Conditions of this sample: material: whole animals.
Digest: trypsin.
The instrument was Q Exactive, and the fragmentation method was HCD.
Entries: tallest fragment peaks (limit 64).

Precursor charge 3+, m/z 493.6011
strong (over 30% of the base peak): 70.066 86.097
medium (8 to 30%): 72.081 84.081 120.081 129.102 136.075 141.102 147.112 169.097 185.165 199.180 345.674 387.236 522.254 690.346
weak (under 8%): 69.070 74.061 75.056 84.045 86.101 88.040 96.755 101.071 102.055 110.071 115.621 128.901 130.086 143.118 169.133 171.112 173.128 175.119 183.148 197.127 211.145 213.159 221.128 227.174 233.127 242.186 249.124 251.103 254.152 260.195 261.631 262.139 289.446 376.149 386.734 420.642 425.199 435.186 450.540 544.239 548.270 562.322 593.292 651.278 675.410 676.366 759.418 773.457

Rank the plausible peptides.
{"LKTFEGIPAPYDK": "very strong, 99%"}

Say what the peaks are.
70.07 Imm-P; 74.06 y1++; 84.05 Imm-E-H2O; 84.08 Imm-K-NH3; 86.10 Imm-L/I; 88.04 Imm-D; 102.06 Imm-E; 120.08 Imm-F; 129.10 y1-H2O+; 130.09 y1-NH3+; 136.08 Imm-Y; 141.10 int. PA-CO; 143.12 int. GI-CO; 147.11 y1+; 169.10 int. PA; 171.11 int. GI; 183.15 int. IP-CO; 211.15 int. IP; 221.13 int. TF-CO; 242.19 b2+; 249.12 int. TF; 261.63 y4++; 262.14 y2+; 345.67 y6++; 376.15 int. PYD; 425.20 y3+; 435.19 int. TFEG; 522.25 y4+; 544.24 int. PAPYD; 593.29 y5+; 676.37 b6+; 690.35 y6+

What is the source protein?
Large ribosomal subunit protein uL13 (TRIADDRAFT_36021, B3RYA7, Trichoplax adhaerens), residues 102 to 114.